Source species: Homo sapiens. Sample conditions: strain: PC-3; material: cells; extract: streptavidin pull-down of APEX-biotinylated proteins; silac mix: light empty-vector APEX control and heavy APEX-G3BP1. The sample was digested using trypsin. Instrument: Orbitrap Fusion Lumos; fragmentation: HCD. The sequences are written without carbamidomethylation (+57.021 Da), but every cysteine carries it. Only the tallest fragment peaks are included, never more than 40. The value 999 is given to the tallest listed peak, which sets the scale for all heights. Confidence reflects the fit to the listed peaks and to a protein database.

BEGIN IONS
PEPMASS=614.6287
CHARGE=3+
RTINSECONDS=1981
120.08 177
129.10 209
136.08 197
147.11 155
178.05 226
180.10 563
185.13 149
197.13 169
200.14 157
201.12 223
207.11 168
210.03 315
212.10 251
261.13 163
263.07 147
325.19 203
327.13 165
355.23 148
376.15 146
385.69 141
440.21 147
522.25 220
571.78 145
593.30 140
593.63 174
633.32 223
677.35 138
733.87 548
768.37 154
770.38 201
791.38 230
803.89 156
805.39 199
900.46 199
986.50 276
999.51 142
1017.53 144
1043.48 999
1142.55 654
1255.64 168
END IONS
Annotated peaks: 1043.48 -> y9, 1142.55 -> y10, 733.87 -> y13++, 212.10 -> internal PN, 791.38 -> y14++, 633.32 -> y5, 522.25 -> y9++, 325.19 -> internal PNI, 770.38 -> y6, 136.08 -> Imm-Y, 593.63 -> prec-CH4SO+++ isotope, 197.13 -> b2-CH4SO, 1255.64 -> y11, 327.13 -> internal DPN, 261.13 -> b2, 185.13 -> y1, 355.23 -> y3, 263.07 -> internal M(ox)D, 440.21 -> internal DPNI, 376.15 -> b3, 571.78 -> y10++, 385.69 -> y6++, 593.30 -> prec-CH4SO+++
Candidate: IM(ox)DPNIVGSEHYDVAR(+10)
ID confidence: 99%
Alternatives: -
Modifications: oxidation on M2 and a heavy SILAC label on R16 | Precursor mass error: -0.6 ppm | Backbone bonds with an ion: 9 of 15 | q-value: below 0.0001 | Source protein: ATP synthase F(1) complex subunit beta, mitochondrial (ATP5F1B, P06576) | Measured neutral mass: 1840.864 Da | Stretches of unproven order: I1-M2, P4-N5, G8-E10, Y12-D13, V14-A15